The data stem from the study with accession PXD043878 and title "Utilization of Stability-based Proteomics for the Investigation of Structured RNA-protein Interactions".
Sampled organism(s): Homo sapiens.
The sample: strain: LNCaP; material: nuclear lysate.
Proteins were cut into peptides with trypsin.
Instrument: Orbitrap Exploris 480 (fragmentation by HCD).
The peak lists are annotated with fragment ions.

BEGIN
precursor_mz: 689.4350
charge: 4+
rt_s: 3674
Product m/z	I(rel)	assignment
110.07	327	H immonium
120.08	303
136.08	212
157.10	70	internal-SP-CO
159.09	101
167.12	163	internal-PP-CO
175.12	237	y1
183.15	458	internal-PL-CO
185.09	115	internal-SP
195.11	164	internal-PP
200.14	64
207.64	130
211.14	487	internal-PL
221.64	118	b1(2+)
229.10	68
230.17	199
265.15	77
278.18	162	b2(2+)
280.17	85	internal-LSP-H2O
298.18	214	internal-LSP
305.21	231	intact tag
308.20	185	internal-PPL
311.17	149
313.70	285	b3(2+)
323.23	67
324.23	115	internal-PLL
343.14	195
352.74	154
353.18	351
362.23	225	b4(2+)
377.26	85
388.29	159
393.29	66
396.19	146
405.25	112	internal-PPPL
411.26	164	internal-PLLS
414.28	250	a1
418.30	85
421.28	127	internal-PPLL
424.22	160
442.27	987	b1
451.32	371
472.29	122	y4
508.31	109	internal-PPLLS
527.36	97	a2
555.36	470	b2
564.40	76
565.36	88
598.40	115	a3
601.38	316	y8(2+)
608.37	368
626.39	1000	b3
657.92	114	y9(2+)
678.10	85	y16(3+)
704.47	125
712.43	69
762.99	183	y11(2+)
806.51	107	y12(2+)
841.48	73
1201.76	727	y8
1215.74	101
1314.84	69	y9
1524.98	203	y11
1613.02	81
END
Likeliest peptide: [+304.2071]-HLAPPPLLSPLLPSIK[+304.2071]PTVR, probability 0.99
Mods: a TMTpro tag on the N-terminus and a TMTpro tag on K16
Calculated monoisotopic mass: 2753.7181 Da
Error: -2.6 ppm
Matched intensity: 69%
Bonds covered: 10 of 19
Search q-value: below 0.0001
Species: Homo sapiens
Measured neutral mass: 2753.711 Da
Residues whose order the peaks leave open: P5-L8, P10-L11, P13-K16, P17-V19